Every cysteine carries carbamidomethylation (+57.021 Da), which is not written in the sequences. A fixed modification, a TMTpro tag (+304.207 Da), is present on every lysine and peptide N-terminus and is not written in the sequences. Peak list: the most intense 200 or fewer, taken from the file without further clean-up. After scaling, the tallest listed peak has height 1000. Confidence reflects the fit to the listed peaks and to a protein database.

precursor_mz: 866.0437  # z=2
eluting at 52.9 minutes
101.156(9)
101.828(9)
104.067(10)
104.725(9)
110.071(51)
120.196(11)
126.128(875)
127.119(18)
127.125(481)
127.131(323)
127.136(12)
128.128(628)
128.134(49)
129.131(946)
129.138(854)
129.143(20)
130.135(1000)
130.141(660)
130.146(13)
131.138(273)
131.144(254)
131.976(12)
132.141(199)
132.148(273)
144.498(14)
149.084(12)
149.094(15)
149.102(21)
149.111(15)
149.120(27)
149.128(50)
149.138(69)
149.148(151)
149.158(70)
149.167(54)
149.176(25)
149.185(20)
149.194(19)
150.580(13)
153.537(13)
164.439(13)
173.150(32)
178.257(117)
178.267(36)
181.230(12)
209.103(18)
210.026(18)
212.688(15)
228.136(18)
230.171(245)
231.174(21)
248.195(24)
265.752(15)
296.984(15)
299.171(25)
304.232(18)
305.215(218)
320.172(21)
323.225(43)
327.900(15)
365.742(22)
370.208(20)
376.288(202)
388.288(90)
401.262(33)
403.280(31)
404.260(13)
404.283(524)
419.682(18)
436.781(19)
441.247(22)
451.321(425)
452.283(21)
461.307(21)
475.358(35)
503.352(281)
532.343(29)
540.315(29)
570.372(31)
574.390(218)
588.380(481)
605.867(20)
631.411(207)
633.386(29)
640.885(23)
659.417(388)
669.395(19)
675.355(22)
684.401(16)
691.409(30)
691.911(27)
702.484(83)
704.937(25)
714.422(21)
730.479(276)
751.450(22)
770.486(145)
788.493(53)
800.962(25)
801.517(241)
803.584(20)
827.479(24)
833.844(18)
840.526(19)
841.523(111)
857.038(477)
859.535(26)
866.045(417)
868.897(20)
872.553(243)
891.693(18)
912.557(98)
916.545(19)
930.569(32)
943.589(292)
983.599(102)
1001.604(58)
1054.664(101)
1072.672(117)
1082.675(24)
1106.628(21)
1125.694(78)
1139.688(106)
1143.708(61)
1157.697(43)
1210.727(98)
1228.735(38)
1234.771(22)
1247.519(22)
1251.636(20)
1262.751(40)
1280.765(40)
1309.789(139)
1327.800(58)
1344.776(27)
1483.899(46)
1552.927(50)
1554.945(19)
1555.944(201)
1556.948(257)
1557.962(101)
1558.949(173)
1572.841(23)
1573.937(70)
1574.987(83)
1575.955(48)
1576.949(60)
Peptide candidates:
#1 VVAGVAATLGHK, 40%
#2 VVAGVATALGHK, 35%
#3 another sequence or form, 25%
Neutral mass: 1730.073 Da
Peak assignments for the first candidate:
m/z 451.321: y1
m/z 588.380: y2
m/z 859.535: y5
m/z 930.569: y6
m/z 1001.604: y7
m/z 1157.697: y9
m/z 1228.735: y10
m/z 1327.800: y11
m/z 404.283: b1
m/z 503.352: b2
m/z 574.390: b3
m/z 631.411: b4
m/z 730.479: b5
m/z 801.517: b6
m/z 872.553: b7
m/z 1143.708: b10
m/z 1280.765: b11
m/z 640.885: b11²⁺
m/z 570.372: y2-H2O
m/z 841.523: y5-H2O
m/z 912.557: y6-H2O
m/z 983.599: y7-H2O
m/z 1082.675: y8-H2O
m/z 1139.688: y9-H2O
m/z 1210.727: y10-H2O
m/z 605.867: y10-H2O²⁺
m/z 1309.789: y11-H2O
m/z 1125.694: b10-H2O
m/z 1262.751: b11-H2O
m/z 376.288: a1
m/z 475.358: a2
m/z 702.484: a5
m/z 857.038: precursor-H2O²⁺
m/z 866.045: precursor²⁺
m/z 228.136: int(VAG)
m/z 299.171: int(AGVA)
m/z 110.071: imm(H)
m/z 305.215: tag ion
m/z 126.128: reporter
m/z 127.119: reporter
m/z 127.125: reporter
m/z 127.131: reporter
m/z 127.136: reporter
m/z 128.128: reporter
m/z 128.134: reporter
m/z 129.131: reporter
m/z 129.138: reporter
m/z 129.143: reporter
m/z 130.135: reporter
m/z 130.141: reporter
m/z 130.146: reporter
m/z 131.138: reporter
m/z 131.144: reporter
m/z 132.141: reporter
m/z 132.148: reporter

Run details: Origin (species): Mus musculus. The sample: material: heart. Peptides were generated by digestion with trypsin. Run on Orbitrap Fusion Lumos, fragmented with HCD.